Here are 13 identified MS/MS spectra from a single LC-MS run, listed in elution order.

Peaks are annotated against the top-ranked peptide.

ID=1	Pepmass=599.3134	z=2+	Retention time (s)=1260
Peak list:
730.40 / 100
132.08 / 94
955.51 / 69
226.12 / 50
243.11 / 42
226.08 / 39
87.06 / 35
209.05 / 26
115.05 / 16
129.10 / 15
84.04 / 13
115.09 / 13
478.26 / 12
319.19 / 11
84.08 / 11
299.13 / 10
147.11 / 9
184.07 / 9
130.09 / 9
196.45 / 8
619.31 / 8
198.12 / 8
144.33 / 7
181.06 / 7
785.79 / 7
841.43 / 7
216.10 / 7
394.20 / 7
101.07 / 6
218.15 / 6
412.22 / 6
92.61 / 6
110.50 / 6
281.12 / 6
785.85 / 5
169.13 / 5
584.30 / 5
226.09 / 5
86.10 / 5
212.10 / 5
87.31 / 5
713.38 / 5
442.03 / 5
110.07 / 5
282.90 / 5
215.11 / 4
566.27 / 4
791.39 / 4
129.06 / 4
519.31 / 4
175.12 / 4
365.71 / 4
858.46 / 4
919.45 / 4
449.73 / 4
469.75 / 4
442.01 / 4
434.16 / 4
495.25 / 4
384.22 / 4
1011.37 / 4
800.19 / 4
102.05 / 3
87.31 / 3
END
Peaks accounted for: y1 at 147.11, y2 at 218.15, y3 at 319.19, y5 at 519.31, y7 at 730.40, y7++ at 365.71, y8 at 858.46, y9 at 955.51, y9++ at 478.26, b2 at 243.11, y1-H2O at 129.10, y1-NH3 at 130.09, y7-NH3 at 713.38, y8-NH3 at 841.43, y9-NH3++ at 469.75, b2-NH3 at 226.08, a1 at 87.06, a2 at 215.11, internal QP-CO at 198.12, internal PN at 212.10, internal QP at 226.12, internal PNS-H2O at 281.12, internal PNS at 299.13, internal PNSI at 412.22, internal PNSITA at 584.30, immonium Q-NH3 at 84.04, immonium K-NH3 at 84.08, immonium L/I at 86.10, immonium Q at 101.07
Leading candidate: NQPQPNSITAK
Confidence in the match: 99%
Calculated mass: 1196.6149 Da | Cleavages seen: 7 of 10

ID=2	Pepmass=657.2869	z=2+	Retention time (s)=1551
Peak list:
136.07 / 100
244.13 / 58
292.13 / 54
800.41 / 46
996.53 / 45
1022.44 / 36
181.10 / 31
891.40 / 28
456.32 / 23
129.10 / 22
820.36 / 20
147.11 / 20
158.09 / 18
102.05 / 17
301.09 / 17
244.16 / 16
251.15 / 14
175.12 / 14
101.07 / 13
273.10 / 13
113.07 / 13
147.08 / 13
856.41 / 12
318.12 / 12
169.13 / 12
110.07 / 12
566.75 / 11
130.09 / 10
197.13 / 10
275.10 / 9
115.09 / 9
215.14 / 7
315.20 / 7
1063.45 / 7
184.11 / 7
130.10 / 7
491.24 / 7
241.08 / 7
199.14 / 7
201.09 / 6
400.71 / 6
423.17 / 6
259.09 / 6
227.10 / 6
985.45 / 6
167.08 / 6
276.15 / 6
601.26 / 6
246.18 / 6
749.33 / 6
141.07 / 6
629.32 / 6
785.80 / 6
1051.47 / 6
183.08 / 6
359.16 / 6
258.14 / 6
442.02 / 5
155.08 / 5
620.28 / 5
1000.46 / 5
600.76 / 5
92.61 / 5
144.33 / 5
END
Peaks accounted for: y1 at 147.11, y2 at 276.15, y5 at 491.24, y6 at 620.28, y7 at 749.33, y8 at 820.36, y9 at 891.40, y10 at 1022.44, b2 at 292.13, b3 at 423.17, y1-H2O at 129.10, y1-NH3 at 130.09, y2-H2O at 258.14, y11-H2O++ at 566.75, b2-NH3 at 275.10, immonium Q at 101.07, immonium E at 102.05, immonium Y at 136.07
Leading candidate: YQMAAEEGSAEK
Confidence in the match: 99%
Calculated mass: 1312.5605 Da | Cleavages seen: 8 of 11

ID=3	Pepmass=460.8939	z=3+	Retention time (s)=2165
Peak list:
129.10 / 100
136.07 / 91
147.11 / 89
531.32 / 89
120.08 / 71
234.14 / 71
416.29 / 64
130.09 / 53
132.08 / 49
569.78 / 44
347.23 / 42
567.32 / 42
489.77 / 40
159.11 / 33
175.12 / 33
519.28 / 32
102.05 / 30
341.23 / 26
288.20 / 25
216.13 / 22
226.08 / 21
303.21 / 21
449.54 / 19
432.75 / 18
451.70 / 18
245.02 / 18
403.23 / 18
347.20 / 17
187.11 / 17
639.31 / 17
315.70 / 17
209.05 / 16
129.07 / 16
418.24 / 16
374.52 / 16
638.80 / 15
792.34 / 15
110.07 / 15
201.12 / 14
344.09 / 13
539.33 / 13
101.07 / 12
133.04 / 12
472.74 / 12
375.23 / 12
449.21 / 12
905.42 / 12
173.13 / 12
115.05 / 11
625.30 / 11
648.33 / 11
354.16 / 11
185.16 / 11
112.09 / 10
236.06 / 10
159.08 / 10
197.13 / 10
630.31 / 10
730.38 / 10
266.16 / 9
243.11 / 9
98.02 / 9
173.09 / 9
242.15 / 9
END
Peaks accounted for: y1 at 147.11, y2 at 234.14, y3 at 347.23, y6++ at 375.23, y7++ at 432.75, y8++ at 489.77, y9++ at 569.78, b2 at 243.11, y1-H2O at 129.10, y1-NH3 at 130.09, y2-H2O at 216.13, y10-NH3++ at 625.30, b2-NH3 at 226.08, immonium Q at 101.07, immonium R-NH3 at 112.09, immonium F at 120.08, immonium C(cam) at 133.04
Leading candidate: NQC(cam)NDRFVLSK
Confidence in the match: 99%
Calculated mass: 1379.6616 Da | Cleavages seen: 7 of 10

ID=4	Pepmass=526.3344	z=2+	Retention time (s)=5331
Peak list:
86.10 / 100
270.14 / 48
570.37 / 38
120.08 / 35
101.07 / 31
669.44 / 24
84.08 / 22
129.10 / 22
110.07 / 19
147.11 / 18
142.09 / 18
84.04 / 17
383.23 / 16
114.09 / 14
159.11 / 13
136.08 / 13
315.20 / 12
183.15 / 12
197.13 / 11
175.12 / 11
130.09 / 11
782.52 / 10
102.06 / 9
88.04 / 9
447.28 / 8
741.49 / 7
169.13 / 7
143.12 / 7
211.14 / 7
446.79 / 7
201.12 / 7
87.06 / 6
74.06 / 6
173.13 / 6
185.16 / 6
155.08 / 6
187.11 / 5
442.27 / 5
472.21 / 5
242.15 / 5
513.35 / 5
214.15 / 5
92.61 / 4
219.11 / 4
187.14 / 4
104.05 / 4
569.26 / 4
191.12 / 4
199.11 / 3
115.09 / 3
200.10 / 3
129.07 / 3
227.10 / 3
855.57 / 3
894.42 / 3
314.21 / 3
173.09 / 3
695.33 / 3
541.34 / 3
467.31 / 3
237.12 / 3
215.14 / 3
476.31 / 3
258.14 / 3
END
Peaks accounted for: y1 at 147.11, y4 at 513.35, y5 at 570.37, y6 at 669.44, y7 at 782.52, b1 at 142.09, b2 at 270.14, b3 at 383.23, y1-H2O at 129.10, y1-NH3 at 130.09, y8-NH3++ at 447.28, a1 at 114.09, a2 at 242.15, internal GP at 155.08, internal PL-CO at 183.15, internal PL at 211.14, immonium Q-NH3 at 84.04, immonium K-NH3 at 84.08, immonium L/I at 86.10, immonium Q at 101.07
Leading candidate: (ac)-VQLVGPLRK
Confidence in the match: 99%
Calculated mass: 1050.6550 Da | Cleavages seen: 6 of 8

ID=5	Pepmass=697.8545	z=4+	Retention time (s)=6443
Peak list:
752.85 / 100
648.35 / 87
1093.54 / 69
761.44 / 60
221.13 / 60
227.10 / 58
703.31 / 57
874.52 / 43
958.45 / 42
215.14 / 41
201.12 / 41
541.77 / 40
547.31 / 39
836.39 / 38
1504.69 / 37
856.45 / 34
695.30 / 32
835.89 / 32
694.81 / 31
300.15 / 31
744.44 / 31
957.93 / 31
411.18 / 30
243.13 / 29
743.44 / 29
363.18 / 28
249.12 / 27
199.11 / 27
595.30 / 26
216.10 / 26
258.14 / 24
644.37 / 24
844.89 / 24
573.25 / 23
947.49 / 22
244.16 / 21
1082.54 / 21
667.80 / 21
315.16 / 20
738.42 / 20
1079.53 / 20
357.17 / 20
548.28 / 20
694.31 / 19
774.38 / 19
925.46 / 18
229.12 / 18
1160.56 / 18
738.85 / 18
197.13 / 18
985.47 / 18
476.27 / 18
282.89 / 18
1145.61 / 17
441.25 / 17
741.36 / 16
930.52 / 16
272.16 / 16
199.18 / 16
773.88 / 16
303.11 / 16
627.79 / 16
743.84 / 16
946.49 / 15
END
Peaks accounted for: y3 at 363.18, y4 at 476.27, y5 at 547.31, y6 at 648.35, y7 at 761.44, y8 at 874.52, b2 at 229.12, b3 at 357.17, b11++ at 667.80, b12++ at 703.31, b13 at 1504.69, b13++ at 752.85, b15++ at 844.89, b17++ at 957.93, y2-H2O at 258.14, b12-H2O++ at 694.31, b12-NH3++ at 694.81, b13-H2O++ at 743.84, a2 at 201.12, internal VP at 197.13, internal PE-CO at 199.11, internal LT at 215.14, internal QS at 216.10, internal PE at 227.10, internal EL at 243.13, internal TAV at 272.16, internal PSPE at 411.18, b12-NH3++ isotope at 695.30
Leading candidate: VEQMHQQQSHTAVPSPELLTALSEK
Confidence in the match: 99%
Calculated mass: 2787.3861 Da | Cleavages seen: 12 of 24

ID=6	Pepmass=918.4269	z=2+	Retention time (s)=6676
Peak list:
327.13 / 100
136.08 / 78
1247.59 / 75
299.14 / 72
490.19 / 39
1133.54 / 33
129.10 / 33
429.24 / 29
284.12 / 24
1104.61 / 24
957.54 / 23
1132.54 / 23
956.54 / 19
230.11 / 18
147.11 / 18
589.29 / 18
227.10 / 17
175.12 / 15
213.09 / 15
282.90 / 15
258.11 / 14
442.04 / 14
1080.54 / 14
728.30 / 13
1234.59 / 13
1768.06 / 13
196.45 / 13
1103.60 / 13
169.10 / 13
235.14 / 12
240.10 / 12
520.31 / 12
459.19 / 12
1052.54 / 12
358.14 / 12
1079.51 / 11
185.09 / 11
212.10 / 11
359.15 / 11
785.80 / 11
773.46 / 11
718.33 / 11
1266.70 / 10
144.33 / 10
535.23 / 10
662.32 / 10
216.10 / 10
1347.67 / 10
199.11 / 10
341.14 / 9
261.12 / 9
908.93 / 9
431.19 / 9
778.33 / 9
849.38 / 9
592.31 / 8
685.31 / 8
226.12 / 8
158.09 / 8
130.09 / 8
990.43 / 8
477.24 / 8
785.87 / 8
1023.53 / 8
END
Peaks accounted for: y1 at 147.11, y5 at 589.29, y6 at 718.33, y11 at 1247.59, b2 at 327.13, b3 at 490.19, y1-H2O at 129.10, y1-NH3 at 130.09, a2 at 299.14, internal PAD at 284.12, internal PADF at 431.19, immonium Y at 136.08
Leading candidate: YYYVPADFVEAEQNK
Confidence in the match: 90%
Calculated mass: 1834.8414 Da | Cleavages seen: 6 of 14

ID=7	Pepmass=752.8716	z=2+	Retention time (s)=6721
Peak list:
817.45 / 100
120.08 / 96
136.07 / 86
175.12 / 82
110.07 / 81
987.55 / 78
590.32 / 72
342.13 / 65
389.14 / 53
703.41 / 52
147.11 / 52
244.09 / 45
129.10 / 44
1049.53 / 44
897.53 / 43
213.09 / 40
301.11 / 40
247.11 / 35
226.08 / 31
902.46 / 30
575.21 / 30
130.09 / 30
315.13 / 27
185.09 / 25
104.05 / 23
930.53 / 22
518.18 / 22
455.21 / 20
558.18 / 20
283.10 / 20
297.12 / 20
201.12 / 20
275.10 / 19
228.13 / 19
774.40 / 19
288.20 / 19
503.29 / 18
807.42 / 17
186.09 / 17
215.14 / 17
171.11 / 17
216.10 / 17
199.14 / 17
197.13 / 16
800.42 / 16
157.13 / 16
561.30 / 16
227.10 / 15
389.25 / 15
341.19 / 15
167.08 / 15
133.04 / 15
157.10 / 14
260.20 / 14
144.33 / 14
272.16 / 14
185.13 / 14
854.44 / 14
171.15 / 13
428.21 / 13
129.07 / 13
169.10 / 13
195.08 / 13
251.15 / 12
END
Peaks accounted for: y1 at 175.12, y2 at 288.20, y3 at 389.25, y4 at 503.29, y5 at 590.32, y6 at 703.41, y7 at 817.45, y8 at 930.53, y9 at 987.55, b2 at 275.10, b3 at 389.14, b4 at 518.18, b5 at 575.21, y7-NH3 at 800.42, b5-NH3 at 558.18, a2 at 247.11, internal NEG-H2O at 283.10, internal NEG at 301.11, immonium Y at 136.07
Leading candidate: (pyro)-QYNEGLNLSNTIR
Confidence in the match: 99%
Calculated mass: 1503.7318 Da | Cleavages seen: 11 of 12

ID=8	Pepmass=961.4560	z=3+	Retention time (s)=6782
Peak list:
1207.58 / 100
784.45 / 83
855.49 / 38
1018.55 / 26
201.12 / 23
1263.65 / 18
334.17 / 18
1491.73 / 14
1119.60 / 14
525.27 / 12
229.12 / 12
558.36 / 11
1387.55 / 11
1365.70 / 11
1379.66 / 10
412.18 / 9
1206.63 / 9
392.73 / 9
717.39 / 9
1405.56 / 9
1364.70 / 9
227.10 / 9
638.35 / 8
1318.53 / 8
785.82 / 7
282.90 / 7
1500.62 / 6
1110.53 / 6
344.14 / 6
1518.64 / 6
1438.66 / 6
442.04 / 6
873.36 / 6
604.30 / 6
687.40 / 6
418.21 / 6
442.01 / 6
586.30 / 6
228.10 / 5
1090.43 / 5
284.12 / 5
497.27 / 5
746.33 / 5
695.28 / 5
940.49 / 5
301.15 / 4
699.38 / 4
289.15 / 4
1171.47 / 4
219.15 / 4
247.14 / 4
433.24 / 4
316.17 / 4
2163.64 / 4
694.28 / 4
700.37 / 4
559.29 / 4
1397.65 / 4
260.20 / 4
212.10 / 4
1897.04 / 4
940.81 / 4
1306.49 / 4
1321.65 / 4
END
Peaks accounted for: y2 at 260.20, y5 at 558.36, y6 at 687.40, y7 at 784.45, y7++ at 392.73, y8 at 855.49, y9 at 1018.55, y10 at 1119.60, y11 at 1206.63, y12 at 1263.65, y13 at 1364.70, b2 at 229.12, b3 at 344.14, b11 at 1318.53, b12 at 1405.56, b13 at 1518.64, b12-H2O at 1387.55, b12-H2O++ at 694.28, b13-H2O at 1500.62, b16-H2O++ at 873.36, a2 at 201.12, internal PE at 227.10, internal PEG at 284.12, internal PEGQ at 412.18, internal PEGQI at 525.27, internal PEGQIL at 638.35, y13 isotope at 1365.70
Leading candidate: VEDSNC(cam)SLHEFSITGSTYAPEGQILK
Confidence in the match: 99%
Calculated mass: 2881.3440 Da | Cleavages seen: 14 of 25

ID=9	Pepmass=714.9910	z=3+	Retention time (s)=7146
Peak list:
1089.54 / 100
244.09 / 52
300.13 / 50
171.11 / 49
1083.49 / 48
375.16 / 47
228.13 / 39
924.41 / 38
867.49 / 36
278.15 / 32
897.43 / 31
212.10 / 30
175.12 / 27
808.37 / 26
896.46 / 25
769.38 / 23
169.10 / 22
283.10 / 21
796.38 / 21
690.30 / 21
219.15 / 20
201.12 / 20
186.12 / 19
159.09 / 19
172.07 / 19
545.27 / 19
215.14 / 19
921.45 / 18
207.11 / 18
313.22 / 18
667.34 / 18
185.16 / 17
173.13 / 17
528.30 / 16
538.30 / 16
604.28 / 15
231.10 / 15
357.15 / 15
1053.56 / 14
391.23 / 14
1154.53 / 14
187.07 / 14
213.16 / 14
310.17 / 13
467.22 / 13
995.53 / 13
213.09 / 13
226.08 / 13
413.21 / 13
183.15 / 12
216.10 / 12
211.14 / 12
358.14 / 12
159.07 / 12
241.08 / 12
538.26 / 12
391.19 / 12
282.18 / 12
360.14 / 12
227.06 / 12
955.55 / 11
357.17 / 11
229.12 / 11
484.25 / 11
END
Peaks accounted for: y2 at 278.15, y3 at 391.23, y4 at 538.30, y5 at 667.34, y6 at 796.38, y7 at 897.43, y9 at 1083.49, y10 at 1154.53, b2 at 172.07, b3 at 300.13, b4 at 413.21, b5 at 484.25, b3-NH3 at 283.10, b5-NH3 at 467.22, b6-NH3 at 538.26, internal SAG at 216.10, internal ETE at 360.14
Leading candidate: NGQLAATMDSAGETEEFIMK
Confidence in the match: 99%
Calculated mass: 2141.9609 Da | Cleavages seen: 12 of 19

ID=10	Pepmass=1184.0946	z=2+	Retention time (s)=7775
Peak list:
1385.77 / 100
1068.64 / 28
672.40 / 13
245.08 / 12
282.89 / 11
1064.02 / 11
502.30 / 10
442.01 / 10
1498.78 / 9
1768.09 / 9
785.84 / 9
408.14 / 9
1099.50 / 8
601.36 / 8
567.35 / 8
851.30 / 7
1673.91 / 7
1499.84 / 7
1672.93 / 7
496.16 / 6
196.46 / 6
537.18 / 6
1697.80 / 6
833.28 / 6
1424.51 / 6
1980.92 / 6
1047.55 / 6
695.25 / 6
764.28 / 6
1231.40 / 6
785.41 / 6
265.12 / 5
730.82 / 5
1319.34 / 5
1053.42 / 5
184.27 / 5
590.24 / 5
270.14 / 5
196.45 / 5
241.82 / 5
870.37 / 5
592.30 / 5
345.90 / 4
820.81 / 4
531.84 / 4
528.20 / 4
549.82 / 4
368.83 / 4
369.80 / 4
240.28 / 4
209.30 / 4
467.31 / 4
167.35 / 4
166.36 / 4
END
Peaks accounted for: y5 at 502.30, y6 at 601.36, y7 at 672.40, y11 at 1068.64, y14 at 1385.77, y17 at 1672.93, b3 at 408.14, b4 at 537.18, b6 at 695.25, b7-H2O at 764.28, b8-H2O at 851.30, a2 at 265.12, internal ED at 245.08, internal PVSIAV at 567.35
Leading candidate: YEDESASSLPGYPVSIAVGNAIK
Confidence in the match: 90%
Calculated mass: 2366.1642 Da | Cleavages seen: 8 of 22

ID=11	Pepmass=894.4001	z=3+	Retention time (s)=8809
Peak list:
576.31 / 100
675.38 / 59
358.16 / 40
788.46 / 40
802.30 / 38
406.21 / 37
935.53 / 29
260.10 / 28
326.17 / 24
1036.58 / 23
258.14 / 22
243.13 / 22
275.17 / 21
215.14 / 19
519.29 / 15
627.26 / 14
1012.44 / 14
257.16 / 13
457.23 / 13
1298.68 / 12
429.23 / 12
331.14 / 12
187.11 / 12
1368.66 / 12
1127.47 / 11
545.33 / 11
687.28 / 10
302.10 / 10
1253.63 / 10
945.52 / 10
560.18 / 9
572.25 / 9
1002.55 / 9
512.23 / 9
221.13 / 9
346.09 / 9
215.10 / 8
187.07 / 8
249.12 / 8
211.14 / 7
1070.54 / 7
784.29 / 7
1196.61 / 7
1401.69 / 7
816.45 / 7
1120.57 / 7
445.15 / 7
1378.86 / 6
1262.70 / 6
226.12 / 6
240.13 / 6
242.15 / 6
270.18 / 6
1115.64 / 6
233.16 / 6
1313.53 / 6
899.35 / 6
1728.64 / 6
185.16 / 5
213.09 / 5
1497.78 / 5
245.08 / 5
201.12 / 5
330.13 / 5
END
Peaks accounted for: y2 at 275.17, y3 at 406.21, y4 at 519.29, y5 at 576.31, y6 at 675.38, y7 at 788.46, y8 at 935.53, y9 at 1036.58, y10 at 1196.61, y11 at 1253.63, y12 at 1368.66, b2 at 243.13, b3 at 358.16, b4 at 457.23, b5 at 572.25, b6 at 687.28, b7 at 802.30, b8 at 899.35, b9 at 1012.44, b10 at 1127.47, b12 at 1313.53, y2-H2O at 257.16, y2-NH3 at 258.14, b7-H2O at 784.29, b16-H2O at 1728.64, a2 at 215.14, a4 at 429.23, internal GE at 187.07, internal DV-CO at 187.11, internal PL at 211.14, internal DP at 213.09, internal DV at 215.10, internal TF-CO at 221.13, internal ED at 245.08, internal TF at 249.12, internal MQ at 260.10, internal LVG at 270.18, internal DGE at 302.10, internal DPL at 326.17, internal DVD at 330.13, internal DDD at 346.09, internal DVDD at 445.15, internal PLDGE at 512.23, internal PLDGED at 627.26
Leading candidate: LEDVDDDPLDGEDGC(cam)TFLVGLMQK
Confidence in the match: 99%
Calculated mass: 2680.1884 Da | Cleavages seen: 20 of 23

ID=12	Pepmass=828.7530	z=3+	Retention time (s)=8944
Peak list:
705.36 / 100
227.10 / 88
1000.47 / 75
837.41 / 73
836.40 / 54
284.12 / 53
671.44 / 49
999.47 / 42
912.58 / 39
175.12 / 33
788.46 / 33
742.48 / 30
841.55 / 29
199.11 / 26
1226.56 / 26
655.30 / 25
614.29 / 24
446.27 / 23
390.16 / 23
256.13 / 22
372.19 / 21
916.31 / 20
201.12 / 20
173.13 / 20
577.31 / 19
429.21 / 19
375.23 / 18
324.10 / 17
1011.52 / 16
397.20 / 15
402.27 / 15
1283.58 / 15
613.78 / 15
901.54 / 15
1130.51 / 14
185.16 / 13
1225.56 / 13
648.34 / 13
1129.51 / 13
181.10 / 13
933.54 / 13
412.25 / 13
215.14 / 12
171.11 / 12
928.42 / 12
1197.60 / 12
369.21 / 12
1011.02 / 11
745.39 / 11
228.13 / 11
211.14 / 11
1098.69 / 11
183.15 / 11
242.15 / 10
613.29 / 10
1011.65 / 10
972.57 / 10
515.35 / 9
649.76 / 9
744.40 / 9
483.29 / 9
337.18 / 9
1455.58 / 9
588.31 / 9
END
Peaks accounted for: y4 at 402.27, y5 at 515.35, y7 at 671.44, y8 at 742.48, y9 at 841.55, y10 at 912.58, y11 at 1011.65, y12 at 1098.69, b2 at 324.10, b7 at 916.31, b13-H2O at 1455.58
Leading candidate: YC(cam)TFNDDIQGTASVAVAGVIAALK
Confidence in the match: 90%
Calculated mass: 2483.2366 Da | Cleavages seen: 10 of 23

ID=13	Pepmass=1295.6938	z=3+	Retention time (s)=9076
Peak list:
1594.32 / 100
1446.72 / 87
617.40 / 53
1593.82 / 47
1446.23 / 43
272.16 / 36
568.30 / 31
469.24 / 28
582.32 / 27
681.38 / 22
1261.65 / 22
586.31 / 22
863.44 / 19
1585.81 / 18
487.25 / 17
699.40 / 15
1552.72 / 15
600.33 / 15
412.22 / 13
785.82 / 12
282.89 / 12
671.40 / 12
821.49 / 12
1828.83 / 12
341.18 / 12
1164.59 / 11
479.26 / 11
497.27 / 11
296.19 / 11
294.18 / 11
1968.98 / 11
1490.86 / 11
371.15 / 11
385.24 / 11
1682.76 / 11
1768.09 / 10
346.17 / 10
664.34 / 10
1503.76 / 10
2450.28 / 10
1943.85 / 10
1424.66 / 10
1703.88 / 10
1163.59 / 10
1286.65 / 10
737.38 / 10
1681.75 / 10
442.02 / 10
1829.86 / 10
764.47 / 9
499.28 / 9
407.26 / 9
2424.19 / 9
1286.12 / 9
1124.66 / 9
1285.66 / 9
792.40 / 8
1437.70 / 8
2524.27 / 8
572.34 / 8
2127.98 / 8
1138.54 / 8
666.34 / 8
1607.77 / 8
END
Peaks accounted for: y2 at 294.18, y3 at 407.26, y5 at 617.40, y6 at 764.47, y7 at 821.49, y11 at 1285.66, y13 at 1503.76, y17 at 1968.98, y22 at 2450.28, y27++ at 1446.23, y30++ at 1593.82, b3 at 272.16, b4 at 385.24, b7 at 600.33, b8 at 699.40, y27-NH3++ at 1437.70, b7-H2O at 582.32, b8-H2O at 681.38, a7 at 572.34, a8 at 671.40, internal VPV at 296.19, internal PGTD at 371.15, y11 isotope at 1286.65, y27++ isotope at 1446.72, y30++ isotope at 1594.32
Leading candidate: SLAISAGVPVVPGTDAPIASLHEAQAFAETYGFPIIFK
Confidence in the match: 90%
Calculated mass: 3884.0400 Da | Cleavages seen: 14 of 37
Probable co-eluting peptide: LSYVALDFEQEMQTAAQSSTLEK (2+, m/z 1295.13): y6 at 664.34, y7 at 792.40, y8 at 863.44, y11 at 1163.59

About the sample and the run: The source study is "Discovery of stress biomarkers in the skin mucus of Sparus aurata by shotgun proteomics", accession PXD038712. Biological source: Sparus aurata. Sample conditions: material: skin mucus; treatment: repeated net-handling. Digestion enzyme: trypsin. Instrument: Q Exactive.